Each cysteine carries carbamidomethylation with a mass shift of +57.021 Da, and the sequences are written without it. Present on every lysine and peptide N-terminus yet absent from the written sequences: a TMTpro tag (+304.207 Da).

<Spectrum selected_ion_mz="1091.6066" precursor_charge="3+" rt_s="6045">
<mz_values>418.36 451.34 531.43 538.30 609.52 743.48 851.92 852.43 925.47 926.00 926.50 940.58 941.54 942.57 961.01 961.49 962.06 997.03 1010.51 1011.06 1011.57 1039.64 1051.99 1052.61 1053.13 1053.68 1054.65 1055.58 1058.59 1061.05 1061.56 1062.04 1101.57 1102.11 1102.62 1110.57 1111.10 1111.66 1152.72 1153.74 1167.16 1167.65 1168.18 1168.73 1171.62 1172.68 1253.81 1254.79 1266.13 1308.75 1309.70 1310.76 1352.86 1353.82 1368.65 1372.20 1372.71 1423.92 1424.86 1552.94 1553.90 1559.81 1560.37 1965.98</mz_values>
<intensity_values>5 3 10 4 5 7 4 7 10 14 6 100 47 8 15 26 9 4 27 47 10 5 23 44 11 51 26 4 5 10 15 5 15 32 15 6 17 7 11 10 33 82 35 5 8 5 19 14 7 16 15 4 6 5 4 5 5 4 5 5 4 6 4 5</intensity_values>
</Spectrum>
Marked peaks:
451.34  y1
538.30  y2
609.52  y3
940.58  y6
1053.68  y7
1152.72  y8
1253.81  y9
1352.86  y10
1423.92  y11
1552.94  y12
1372.20  y22 2+
418.36  b1
531.43  b2
743.48  b4
1058.59  b6
1171.62  b7
1308.75  b8
925.47  b13 2+
961.49  b14 2+
1010.51  b15 2+
1061.56  b16 2+
1111.10  b17 2+
1167.16  b18 2+
851.92  b12-H2O 2+
1101.57  b17-H2O 2+
1051.99  y17 2+ or b16-H2O 2+
941.54  y6 M+1
1054.65  y7 M+1
1254.79  y9 M+1
1309.70  b8 M+1
1353.82  y10 M+1
1553.90  y12 M+1
Ranked matches:
#1 LIPDWELHPESVEAVTVLPSFASK (prob. 99%)
Mods: only the fixed ones | Molecular formula: C140[13C]14H240N30[15N]4O43 | Precursor error: -0.3 ppm | Explained intensity: 55% | Bond coverage: 16 of 23 | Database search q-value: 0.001 | Protein: Uncharacterized protein (KY5_6407c, A0A291QJ05) | Residues: 30-53 | Species: Streptomyces formicae | Peptide ends: one end was not made by the enzyme

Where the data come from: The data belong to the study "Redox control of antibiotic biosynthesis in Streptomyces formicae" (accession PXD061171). The sample is from Streptomyces formicae. The sample: material: whole-cell biomass; medium: SFM agar; time: 5 days growth. The protein sample was treated with trypsin for digestion. Tandem mass spectra were obtained on Orbitrap Eclipse by means of CID fragmentation. Fragment m/z values are accurate only to about 0.5.